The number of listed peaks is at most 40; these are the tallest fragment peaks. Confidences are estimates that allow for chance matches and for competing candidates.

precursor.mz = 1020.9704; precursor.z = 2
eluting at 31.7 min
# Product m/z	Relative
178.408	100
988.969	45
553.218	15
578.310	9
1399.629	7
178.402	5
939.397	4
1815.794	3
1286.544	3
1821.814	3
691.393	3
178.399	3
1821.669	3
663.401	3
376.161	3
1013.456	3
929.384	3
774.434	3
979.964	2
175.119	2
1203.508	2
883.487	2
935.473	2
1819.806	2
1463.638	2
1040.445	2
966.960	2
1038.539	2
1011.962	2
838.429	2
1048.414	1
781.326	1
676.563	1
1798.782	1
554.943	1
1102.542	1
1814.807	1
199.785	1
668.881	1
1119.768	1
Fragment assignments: 175.119 y1, 376.161 y2-NH3, 553.218 y3, 578.310 b3, 663.401 a4, 691.393 b4, 774.434 b5-CH4SO, 781.326 y5, 838.429 b5, 939.397 y7, 988.969 p-CH4SO^2+, 1011.962 p-H2O^2+, 1038.539 b7-CH4SO, 1040.445 y8, 1102.542 b7, 1203.508 y9, 1286.544 y10-CH4SO, 1399.629 y11-CH4SO, 1463.638 y11
Top hit: [TMTpro]-GTDIM[Oxidation]YTGTLDC[Carbamidomethyl]W[Dioxidation]R
Estimated confidence: good, 90%
Modified residues: a TMTpro tag on the N-terminus, oxidation on M5, carbamidomethylation on C12 and dioxidation on W13; Theoretical neutral mass: 2039.9253 Da; Cleavages seen: 8 of 13; Protein: ADP/ATP translocase 2 (SLC25A5, P05141); Location: 246-259; Measured neutral mass: 2039.926 Da

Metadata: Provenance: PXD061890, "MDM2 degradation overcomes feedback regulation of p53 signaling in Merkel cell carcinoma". The biological material was derived from Homo sapiens. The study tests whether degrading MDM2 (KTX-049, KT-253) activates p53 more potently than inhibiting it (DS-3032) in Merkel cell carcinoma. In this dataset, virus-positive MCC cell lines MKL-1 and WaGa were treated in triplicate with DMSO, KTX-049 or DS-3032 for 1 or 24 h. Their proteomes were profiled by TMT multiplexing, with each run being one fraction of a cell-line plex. Protein digestion was performed with trypsin. Instrument: Orbitrap Fusion Lumos; fragmentation: HCD.